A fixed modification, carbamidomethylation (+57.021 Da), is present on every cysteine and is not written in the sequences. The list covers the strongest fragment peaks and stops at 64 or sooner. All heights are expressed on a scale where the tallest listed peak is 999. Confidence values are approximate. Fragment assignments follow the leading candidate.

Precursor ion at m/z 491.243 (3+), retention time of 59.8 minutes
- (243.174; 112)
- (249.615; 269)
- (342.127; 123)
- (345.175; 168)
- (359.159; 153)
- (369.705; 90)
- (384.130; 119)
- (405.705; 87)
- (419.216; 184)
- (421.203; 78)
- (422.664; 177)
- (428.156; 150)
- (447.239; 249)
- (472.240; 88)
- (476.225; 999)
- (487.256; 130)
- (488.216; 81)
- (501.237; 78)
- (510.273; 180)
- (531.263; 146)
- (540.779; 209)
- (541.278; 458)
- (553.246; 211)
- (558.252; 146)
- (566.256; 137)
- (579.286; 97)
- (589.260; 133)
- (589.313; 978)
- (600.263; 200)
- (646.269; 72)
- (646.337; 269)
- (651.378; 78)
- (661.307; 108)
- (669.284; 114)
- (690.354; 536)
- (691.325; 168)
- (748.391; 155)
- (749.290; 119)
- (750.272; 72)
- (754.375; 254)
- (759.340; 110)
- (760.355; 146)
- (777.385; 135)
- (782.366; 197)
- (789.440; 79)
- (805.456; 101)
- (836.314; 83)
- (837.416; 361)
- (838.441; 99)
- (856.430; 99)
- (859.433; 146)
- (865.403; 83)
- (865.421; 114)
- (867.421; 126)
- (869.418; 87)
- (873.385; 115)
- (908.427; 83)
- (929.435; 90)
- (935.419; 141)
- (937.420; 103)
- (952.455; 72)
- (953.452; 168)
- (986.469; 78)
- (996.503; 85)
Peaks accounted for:
476.225,y3
589.313,y4
690.354,y5
837.416,y6
419.216,y6²⁺
952.455,y7
540.779,y8²⁺
782.366,b6
996.503,b8
935.419,y7-NH3
865.403,b7-H2O
754.375,a6
472.240,internal-LDKD
Best match: YLDKDFTLWDR, secure
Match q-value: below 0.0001
Precursor neutral mass: 1470.707 Da
Residues the ladder does not order: Y1-D3, W9-R11

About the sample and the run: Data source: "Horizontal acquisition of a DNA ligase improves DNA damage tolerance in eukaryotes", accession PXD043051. Biological source: Adineta vaga. The sample: material: whole animal soluble protein extract. The protease used was trypsin. The data come from timsTOF Pro.